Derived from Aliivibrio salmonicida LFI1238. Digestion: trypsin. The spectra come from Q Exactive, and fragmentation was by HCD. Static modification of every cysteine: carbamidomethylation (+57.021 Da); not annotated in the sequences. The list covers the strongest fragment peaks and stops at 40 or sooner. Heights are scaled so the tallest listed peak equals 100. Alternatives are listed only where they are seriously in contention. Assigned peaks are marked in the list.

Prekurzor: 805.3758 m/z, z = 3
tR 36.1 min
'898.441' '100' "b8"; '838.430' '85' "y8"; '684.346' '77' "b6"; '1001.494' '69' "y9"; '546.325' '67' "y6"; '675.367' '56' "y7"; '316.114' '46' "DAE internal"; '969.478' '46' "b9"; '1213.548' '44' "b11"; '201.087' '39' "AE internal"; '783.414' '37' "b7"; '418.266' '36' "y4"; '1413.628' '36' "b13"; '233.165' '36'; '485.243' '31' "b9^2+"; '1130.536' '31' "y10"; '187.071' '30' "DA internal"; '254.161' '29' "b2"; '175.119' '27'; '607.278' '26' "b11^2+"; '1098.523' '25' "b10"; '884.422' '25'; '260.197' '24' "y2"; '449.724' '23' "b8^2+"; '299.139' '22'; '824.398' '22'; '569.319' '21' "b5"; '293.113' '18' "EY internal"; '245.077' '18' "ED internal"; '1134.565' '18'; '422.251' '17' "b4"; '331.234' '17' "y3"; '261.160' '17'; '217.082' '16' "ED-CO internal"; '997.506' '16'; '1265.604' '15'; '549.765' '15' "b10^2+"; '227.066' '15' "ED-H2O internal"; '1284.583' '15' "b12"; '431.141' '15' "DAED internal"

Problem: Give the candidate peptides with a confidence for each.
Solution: RPPAFDVDAEDAEYYEGASALK, probability 99%

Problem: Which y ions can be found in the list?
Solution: y2, y3, y4, y6, y7, y8, y9 and y10.